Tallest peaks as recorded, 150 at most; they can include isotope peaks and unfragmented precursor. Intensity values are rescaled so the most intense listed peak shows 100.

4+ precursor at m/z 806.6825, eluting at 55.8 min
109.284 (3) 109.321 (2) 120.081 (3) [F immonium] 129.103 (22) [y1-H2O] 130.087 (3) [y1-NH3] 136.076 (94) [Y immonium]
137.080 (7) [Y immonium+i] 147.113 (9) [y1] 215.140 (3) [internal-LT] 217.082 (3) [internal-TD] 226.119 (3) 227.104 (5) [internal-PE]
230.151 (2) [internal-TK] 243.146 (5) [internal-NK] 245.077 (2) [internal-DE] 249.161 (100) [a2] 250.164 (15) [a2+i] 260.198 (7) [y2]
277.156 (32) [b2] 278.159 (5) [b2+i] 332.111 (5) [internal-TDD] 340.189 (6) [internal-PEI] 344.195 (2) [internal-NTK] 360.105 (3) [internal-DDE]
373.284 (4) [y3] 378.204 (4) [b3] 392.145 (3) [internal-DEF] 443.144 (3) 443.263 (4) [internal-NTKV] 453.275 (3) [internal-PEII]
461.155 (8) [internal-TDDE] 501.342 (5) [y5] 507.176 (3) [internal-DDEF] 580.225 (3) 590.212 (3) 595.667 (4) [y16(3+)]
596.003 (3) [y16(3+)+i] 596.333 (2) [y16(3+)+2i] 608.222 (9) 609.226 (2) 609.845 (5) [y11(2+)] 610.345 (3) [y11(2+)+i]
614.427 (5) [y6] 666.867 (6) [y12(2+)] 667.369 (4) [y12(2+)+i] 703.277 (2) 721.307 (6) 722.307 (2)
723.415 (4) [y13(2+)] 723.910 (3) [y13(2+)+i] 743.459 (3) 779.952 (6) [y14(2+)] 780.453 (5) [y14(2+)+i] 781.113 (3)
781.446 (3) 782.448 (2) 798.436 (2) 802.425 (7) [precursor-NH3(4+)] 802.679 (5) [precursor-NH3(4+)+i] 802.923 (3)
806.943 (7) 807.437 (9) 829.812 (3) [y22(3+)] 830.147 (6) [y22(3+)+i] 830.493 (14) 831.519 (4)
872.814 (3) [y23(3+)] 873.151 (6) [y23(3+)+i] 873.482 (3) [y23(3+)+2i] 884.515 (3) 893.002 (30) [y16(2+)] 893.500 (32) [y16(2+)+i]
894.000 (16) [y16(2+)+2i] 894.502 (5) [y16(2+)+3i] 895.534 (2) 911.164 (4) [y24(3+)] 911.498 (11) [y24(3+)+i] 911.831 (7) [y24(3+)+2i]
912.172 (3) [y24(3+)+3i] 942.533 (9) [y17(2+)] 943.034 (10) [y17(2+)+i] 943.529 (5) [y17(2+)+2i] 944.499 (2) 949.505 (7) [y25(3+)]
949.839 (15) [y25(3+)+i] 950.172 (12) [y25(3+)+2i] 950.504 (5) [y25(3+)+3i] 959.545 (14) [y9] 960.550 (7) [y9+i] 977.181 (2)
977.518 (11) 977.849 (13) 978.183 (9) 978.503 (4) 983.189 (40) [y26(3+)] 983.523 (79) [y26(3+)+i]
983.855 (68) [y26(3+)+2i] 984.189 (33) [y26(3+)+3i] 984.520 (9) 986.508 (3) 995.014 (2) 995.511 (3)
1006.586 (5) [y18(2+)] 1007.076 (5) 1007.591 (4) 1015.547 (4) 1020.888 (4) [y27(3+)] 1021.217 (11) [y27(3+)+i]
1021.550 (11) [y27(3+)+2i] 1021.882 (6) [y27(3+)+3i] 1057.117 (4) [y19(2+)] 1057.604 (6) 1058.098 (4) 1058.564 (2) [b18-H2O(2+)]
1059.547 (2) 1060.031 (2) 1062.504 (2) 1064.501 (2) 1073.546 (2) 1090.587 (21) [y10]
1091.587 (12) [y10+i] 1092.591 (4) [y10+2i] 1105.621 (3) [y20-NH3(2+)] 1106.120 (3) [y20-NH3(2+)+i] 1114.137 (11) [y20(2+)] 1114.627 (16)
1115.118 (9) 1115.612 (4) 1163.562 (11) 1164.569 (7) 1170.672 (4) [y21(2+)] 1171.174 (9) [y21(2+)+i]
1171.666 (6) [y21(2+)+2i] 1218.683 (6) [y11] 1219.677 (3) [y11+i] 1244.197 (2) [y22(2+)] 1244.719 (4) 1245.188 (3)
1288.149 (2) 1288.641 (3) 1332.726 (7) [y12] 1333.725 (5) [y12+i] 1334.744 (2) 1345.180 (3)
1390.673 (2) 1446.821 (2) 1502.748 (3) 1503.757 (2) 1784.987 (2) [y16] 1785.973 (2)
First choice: YLTDDEFINTKVPEIINKMESELGALIK (0.99)
Modified residues: none
Molecular formula: C145H235N33O47S
Calculated mass: 3222.6734 Da
Matched intensity: 79%
Backbone bonds with an ion: 23 of 27
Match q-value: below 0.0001
Protein: A-type ATP synthase subunit A (atpA, Q6LYE7)
Protein's organism: Methanococcus maripaludis
Stretches of unproven order: P13-E14, E20-E22, G24-A25

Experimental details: The study covers Nitratidesulfovibrio vulgaris str. Hildenborough and Methanococcus maripaludis S2. The sample: material: whole cells; medium: CCMA medium, anaerobic, 37 °C; time: stationary phase. The digest was prepared with trypsin. The peptide ions were fragmented by HCD; the mass spectrometer was Orbitrap Exploris 480.